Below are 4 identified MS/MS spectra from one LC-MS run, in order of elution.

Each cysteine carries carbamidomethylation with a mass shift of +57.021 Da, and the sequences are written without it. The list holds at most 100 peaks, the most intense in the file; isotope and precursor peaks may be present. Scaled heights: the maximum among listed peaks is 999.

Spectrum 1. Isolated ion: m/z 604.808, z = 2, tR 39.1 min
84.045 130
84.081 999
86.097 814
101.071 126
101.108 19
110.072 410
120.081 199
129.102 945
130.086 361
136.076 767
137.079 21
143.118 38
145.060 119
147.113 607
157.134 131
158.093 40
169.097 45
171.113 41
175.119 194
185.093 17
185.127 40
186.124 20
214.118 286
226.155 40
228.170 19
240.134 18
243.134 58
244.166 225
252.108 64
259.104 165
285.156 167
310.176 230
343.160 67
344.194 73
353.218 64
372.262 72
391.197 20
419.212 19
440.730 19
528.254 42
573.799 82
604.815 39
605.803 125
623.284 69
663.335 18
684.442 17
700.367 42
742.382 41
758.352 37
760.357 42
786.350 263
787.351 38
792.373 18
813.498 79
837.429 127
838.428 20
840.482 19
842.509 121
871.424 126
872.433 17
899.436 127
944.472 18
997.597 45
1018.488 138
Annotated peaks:
mz,ion
147.113,y1
310.176,y2
700.367,y5
837.429,y6
419.212,y6(2+)
145.060,b2
259.104,b4
623.284,b7
786.350,b8
899.436,b9
129.102,y1-18
130.086,y1-17
143.118,internal GI-28
171.113,internal GI
252.108,internal HN
285.156,internal GGGI
391.197,internal NYL
528.254,internal IHNY
84.081,imm K-17
86.097,imm L/I
101.108,imm K
110.072,imm H
136.076,imm Y
137.079,imm Y isotope
787.351,b8 isotope
838.428,y6 isotope
Proposed sequence: SGGGIHNYLYK (99%)

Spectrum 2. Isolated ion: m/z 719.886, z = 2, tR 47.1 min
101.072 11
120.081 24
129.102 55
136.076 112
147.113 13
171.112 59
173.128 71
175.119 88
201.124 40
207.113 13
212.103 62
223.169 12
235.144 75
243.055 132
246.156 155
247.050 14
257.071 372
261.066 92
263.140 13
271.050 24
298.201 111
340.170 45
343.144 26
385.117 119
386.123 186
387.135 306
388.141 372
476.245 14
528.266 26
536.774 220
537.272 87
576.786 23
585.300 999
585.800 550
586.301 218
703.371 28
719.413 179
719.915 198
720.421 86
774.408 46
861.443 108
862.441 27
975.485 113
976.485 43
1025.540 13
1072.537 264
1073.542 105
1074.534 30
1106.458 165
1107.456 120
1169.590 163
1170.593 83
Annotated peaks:
mz,ion
175.119,y1
246.156,y2
476.245,y4
703.371,y6
774.408,y7
861.443,y8
975.485,y9
1072.537,y10
536.774,y10(2+)
1169.590,y11
585.300,y11(2+)
171.112,b2
576.786,y11-17(2+)
212.103,internal PN
537.272,y10(2+) isotope
585.800,y11(2+) isotope
586.301,y11(2+) 2nd isotope
862.441,y8 isotope
976.485,y9 isotope
1073.542,y10 isotope
1170.593,y11 isotope
Proposed sequence: IGVPPNSANLTEAR (99%)
Taxon: Arabidopsis thaliana

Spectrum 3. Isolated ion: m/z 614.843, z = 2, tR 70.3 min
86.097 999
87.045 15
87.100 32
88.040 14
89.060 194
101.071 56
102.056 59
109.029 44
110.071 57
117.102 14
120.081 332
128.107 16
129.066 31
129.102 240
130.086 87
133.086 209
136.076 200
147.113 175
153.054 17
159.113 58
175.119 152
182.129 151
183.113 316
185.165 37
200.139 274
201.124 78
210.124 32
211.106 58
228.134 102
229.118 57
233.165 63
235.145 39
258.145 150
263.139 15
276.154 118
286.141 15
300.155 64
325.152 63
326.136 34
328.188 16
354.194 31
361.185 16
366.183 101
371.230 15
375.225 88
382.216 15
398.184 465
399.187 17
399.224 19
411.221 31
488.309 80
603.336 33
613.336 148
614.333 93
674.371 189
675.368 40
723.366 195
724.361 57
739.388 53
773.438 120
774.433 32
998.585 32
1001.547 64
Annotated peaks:
mz,ion
147.113,y1
276.154,y2
375.225,y3
488.309,y4
603.336,y5
674.371,y6
773.438,y7
1001.547,y9
228.134,b2
129.102,y1-18
130.086,y1-17
258.145,y2-18
210.124,b2-18
211.106,b2-17
325.152,b3-18
326.136,b3-17
723.366,b7-18
724.361,b7-17
101.071,a1
200.139,a2
201.124,internal DL-28
229.118,internal DL
286.141,internal VAD
300.155,internal ADL
328.188,internal VDL
399.224,internal DLVA
86.097,imm L/I
88.040,imm D
102.056,imm E
87.100,imm L/I isotope
Proposed sequence: QVDLVADLVEK (99%)

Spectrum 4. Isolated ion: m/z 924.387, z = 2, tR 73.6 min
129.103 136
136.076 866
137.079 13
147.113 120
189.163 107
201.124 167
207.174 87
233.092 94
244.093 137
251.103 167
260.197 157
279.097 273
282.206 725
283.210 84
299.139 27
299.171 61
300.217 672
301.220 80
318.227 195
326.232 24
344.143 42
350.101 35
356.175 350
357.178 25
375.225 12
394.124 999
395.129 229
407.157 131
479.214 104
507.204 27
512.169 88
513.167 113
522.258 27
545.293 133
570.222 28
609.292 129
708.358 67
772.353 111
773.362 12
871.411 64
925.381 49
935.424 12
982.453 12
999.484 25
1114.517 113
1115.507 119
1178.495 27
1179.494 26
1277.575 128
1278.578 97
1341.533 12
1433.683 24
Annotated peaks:
mz,ion
147.113,y1
260.197,y2
375.225,y3
522.258,y4
609.292,y5
772.353,y6
935.424,y7
1178.495,y9
279.097,b2
394.124,b3
507.204,b4
129.103,y1-18
545.293,y5-64
708.358,y6-64
999.484,y8-64
1277.575,y10-64
251.103,a2
479.214,a4
244.093,internal DQ
344.143,internal DDL
350.101,internal SM[Oxidation]D
407.157,internal YDQ
513.167,internal YSM[Oxidation]D
570.222,internal YDQY
136.076,imm Y
137.079,imm Y isotope
395.129,b3 isotope
773.362,y6 isotope
1179.494,y9 isotope
1278.578,y10-64 isotope
Proposed sequence: YDDLYDQYYSM[Oxidation]DIK (99%)

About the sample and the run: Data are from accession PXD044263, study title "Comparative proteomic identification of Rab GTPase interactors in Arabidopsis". The sample is from Arabidopsis thaliana. The study sought candidate interactors of post-Golgi Rab GTPases in Arabidopsis roots. GFP-tagged RAB-A5c, RAB-A2a and RAB-G3f were pulled down with anti-GFP beads from crosslinked microsomes, with untagged wild-type Col-0 plants as control, about three replicates per line. Interactor lists were ranked by comparing the proteomes. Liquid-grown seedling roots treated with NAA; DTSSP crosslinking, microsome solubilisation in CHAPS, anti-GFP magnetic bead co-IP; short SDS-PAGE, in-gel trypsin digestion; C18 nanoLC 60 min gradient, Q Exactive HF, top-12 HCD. The sample: strain: Col-0; material: roots; treatment: naphthyl acetic acid; dose: 5 µM; time: 3 days after treatment (17 days growth); medium: 0.3x Murashige and Skoog, 1% sucrose, liquid; extract: anti-GFP co-immunoprecipitation of crosslinked microsomes. The protease used was trypsin.